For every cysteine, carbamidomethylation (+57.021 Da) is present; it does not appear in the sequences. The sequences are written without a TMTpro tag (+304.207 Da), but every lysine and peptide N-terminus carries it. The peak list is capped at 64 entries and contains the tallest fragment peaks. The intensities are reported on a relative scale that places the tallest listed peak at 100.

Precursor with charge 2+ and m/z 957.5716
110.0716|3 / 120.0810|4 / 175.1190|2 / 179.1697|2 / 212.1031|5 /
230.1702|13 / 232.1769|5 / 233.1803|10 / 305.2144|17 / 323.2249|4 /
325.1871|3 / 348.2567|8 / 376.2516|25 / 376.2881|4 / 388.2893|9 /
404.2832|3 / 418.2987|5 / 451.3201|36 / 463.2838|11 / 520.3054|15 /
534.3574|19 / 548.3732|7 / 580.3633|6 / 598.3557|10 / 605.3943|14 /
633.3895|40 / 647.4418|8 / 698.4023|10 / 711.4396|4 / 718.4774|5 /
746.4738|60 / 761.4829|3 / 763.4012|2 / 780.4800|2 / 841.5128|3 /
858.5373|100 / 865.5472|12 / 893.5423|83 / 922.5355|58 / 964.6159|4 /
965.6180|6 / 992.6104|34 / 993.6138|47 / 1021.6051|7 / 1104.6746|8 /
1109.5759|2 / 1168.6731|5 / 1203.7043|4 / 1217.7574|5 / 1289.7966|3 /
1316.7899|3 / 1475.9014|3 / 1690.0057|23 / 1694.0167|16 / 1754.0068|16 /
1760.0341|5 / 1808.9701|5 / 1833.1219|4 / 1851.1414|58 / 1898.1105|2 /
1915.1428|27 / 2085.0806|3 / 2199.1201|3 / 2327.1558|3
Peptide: ASGLLFVPNIM(ox)K [near certain]
Matched intensity: 66%
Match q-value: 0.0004
Taxon: Python bivittatus
Observed mass: 1913.129 Da
Order not fixed by the main ion series: P8-N9
Assigned peaks: 451.3201 y1, 598.3557 y2, 711.4396 y3, 922.5355 y5, 1021.6051 y6, 1168.6731 y7, 376.2516 b1, 463.2838 b2, 520.3054 b3, 633.3895 b4, 746.4738 b5, 893.5423 b6, 992.6104 b7, 1203.7043 b9, 1316.7899 b10, 534.3574 y2-CH4SO, 647.4418 y3-CH4SO, 761.4829 y4-CH4SO, 858.5373 y5-CH4SO, 1104.6746 y7-CH4SO, 1217.7574 y8-CH4SO, 348.2567 a1, 605.3943 a4, 718.4774 a5, 865.5472 a6, 964.6159 a7, 212.1031 internal PN, 325.1871 internal PNI, 120.0810 immonium F, 305.2144 cleaved tag

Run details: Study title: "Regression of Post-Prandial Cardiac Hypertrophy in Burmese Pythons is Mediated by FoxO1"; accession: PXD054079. The sample derives from Python bivittatus. Sample conditions: material: heart ventricle tissue; mixed: pooled feeding timepoints (TMT multiplex). The digestion used trypsin. Which instrument? Q Exactive HF-X. Peaks come from MaxQuant's processed lists, in which most multiply charged fragments are given as 1+.